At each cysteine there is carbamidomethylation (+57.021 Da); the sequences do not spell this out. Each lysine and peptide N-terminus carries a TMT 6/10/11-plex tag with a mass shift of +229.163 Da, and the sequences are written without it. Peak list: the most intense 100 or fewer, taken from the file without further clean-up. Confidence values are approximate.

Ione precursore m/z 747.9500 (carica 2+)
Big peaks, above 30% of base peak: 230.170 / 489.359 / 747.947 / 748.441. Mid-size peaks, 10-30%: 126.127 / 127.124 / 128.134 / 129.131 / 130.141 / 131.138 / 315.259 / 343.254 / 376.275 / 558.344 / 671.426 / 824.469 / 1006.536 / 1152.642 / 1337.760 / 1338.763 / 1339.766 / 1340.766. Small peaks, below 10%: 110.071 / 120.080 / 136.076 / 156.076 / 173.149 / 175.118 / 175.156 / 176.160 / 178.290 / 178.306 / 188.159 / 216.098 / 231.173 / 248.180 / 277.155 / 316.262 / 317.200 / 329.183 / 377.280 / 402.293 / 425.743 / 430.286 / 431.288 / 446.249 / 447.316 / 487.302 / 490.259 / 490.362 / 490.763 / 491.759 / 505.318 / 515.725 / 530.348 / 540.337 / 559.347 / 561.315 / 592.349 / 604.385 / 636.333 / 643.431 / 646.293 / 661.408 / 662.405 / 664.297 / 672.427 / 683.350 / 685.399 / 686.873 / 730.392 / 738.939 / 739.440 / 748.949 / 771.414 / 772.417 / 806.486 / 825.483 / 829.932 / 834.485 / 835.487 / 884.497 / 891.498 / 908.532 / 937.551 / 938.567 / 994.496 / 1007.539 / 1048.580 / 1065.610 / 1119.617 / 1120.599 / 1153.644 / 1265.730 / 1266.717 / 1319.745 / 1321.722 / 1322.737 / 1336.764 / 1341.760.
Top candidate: ISQLYGDLK (confidence 99%)
Modified residues: only the fixed ones | Share of listed intensity explained: 73%
Fragment ions:
126.127,reporter
127.124,reporter
128.134,reporter
129.131,reporter
130.141,reporter
131.138,reporter
136.076,imm Y
216.098,int SQ
230.170,whole tag
231.173,whole tag M+1
277.155,int LY
315.259,a1
316.262,a1 M+1
329.183,int SQL
343.254,b1
376.275,y1
377.280,y1 M+1
402.293,a2
430.286,b2
431.288,b2 M+1
489.359,y2
490.362,y2 M+1
530.348,a3
540.337,b3-H2O
558.344,b3
559.347,b3 M+1
604.385,y3
643.431,a4
661.408,y4
671.426,b4
672.427,b4 M+1
738.939,parent-H2O²⁺
739.440,parent-NH3²⁺
747.947,parent²⁺
824.469,y5
834.485,b5
835.487,b5 M+1
937.551,y6
1006.536,b7
1007.539,b7 M+1
1048.580,y7-NH3
1065.610,y7
1119.617,b8
1152.642,y8
1153.644,y8 M+1

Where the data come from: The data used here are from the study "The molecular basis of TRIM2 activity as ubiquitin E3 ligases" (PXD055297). Organisms in this study: Homo sapiens and Mus musculus. Proteins were digested with trypsin. MS/MS fragmentation: HCD.